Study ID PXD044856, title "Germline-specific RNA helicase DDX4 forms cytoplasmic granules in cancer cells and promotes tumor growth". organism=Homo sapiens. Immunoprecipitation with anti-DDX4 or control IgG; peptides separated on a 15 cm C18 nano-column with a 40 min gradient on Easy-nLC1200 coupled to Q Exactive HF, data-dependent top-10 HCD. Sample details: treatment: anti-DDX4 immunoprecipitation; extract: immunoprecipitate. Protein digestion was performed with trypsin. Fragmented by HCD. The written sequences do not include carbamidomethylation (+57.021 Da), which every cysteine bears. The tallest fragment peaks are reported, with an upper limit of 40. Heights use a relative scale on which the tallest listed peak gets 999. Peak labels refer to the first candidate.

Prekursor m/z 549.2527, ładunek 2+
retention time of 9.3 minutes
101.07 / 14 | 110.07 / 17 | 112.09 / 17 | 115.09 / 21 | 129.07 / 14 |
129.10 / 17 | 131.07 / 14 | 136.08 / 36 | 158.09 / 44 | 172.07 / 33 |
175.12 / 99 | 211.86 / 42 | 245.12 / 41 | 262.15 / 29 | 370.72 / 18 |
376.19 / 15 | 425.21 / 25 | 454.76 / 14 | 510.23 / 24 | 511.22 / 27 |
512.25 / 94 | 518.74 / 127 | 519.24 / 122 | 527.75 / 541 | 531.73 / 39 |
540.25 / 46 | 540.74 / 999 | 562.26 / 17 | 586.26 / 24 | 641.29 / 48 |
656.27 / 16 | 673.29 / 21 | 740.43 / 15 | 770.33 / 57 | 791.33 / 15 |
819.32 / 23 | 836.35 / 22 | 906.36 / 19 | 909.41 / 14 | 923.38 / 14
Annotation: 175.12 -> y1, 262.15 -> y2, 425.21 -> y3, 512.25 -> y4, 641.29 -> y5, 770.33 -> y6, 172.07 -> b1, 586.26 -> b4, 673.29 -> b5, 836.35 -> b6, 923.38 -> b7, 158.09 -> y1-NH3, 245.12 -> y2-NH3, 909.41 -> y7-NH3, 656.27 -> b5-NH3, 819.32 -> b6-NH3, 906.36 -> b7-NH3, 540.25 -> parent-H2O++, 540.74 -> parent-NH3++, 101.07 -> Q immonium, 112.09 -> R-NH3 immonium, 136.08 -> Y immonium
Match: [Carbamyl]-QREESYSR
Conf.: 85%
Mods: carbamylation on the N-terminus
Precursor error: +1.0 ppm
Matched intensity: 61%
Cleavages seen: 7 of 7
Protein: Splicing factor, proline- and glutamine-rich (SFPQ, P23246)
Protein positions: 592-599
Stretches of unproven order: none